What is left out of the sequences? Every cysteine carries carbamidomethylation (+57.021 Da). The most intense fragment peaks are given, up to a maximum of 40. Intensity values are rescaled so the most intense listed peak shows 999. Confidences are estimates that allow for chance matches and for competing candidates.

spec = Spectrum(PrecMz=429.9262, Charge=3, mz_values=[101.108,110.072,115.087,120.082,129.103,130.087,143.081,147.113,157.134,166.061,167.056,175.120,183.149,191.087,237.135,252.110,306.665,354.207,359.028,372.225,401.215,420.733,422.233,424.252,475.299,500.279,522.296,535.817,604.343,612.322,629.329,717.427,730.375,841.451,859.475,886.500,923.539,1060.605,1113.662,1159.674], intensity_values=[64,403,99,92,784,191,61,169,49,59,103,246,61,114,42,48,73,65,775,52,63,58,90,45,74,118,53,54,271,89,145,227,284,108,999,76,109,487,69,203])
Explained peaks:
147.113 y1
372.225 y4
923.539 y9
1060.605 y10
354.207 y10 3+
1159.674 y11
535.817 b10 2+
129.103 y1-H2O
130.087 y1-NH3
522.296 y10-NH3 2+
101.108 a1
424.252 prec-NH3 3+
110.072 imm H
Peptide candidates:
#1 KVHNLRPAPGAK (confident)
Mods: none; Chemical formula: C57H98N20O14; Error: -0.3 ppm; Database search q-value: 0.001; Observed mass: 1286.757 Da; Specificity: one end was not made by the enzyme

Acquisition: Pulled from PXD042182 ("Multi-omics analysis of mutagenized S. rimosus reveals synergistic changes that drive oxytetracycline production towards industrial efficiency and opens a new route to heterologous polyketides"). The sample was taken from Streptomyces rimosus subsp. rimosus. Experimental condition: material: cells. Cleavage enzyme: trypsin. Acquisition was done on Q Exactive HF. Processing: isotope clusters collapsed and converted to charge 1; other peaks left as measured.